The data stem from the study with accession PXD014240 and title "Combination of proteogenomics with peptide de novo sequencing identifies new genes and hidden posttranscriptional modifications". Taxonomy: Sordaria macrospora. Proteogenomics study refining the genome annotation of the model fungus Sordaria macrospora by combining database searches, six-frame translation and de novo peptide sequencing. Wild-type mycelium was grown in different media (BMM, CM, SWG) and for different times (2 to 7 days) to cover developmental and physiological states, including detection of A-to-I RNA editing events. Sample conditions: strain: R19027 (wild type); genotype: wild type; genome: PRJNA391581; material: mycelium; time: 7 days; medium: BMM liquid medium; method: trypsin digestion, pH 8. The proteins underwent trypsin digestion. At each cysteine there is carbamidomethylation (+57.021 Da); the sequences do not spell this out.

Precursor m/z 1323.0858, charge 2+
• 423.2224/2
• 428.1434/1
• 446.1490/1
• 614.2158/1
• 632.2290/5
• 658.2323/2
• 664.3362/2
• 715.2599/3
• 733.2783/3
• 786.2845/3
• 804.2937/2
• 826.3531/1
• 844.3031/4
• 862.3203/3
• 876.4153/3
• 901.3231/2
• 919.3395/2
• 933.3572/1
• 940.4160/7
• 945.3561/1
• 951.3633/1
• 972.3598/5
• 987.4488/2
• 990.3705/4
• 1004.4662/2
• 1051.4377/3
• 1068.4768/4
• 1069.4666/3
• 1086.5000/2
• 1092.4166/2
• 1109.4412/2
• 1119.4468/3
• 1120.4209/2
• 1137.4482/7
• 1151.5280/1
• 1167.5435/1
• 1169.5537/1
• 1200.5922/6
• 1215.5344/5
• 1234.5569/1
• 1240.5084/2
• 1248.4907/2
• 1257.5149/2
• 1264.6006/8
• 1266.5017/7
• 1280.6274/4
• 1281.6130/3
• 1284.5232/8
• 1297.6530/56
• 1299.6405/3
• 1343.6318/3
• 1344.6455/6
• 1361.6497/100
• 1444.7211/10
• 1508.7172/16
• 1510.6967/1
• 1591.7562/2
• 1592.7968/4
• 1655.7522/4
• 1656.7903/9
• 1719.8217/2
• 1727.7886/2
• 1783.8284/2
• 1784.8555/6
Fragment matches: 423.22 (y3) | 614.22 (b6-H2O) | 632.23 (b6) | 664.34 (PPVQNQ internal) | 715.26 (b7-H2O) | 733.28 (b7) | 844.30 (b8-H2O) | 862.32 (b8) | 876.42 (y7-CH4SO) | 901.32 (b9-H2O) | 919.34 (b9) | 940.42 (y7) | 972.36 (b10-H2O) | 990.37 (b10) | 1068.48 (y8) | 1137.45 (b11) | 1167.54 (y9) | 1200.59 (y10-CH4SO) | 1264.60 (y10) | 1266.50 (b12-H2O) | 1284.52 (b12) | 1297.65 (y11-CH4SO) | 1343.63 (y11-H2O) | 1361.65 (y11) | 1444.72 (y12-CH4SO) | 1508.72 (y12) | 1783.83 (y15)
Candidate sequences:
1) WGGSEDTEGAFFPPVQNQM[Oxidation]QFEK (99%)
Bonds covered: 12 of 22 | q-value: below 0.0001 | Protein match: aldehyde dehydrogenase (NAD(+)) (SMACR_07270, A0A8S8ZUA3) | Taxon: Sordaria macrospora | Order taken from the database: W1-D6, N17-Q20, F21-K23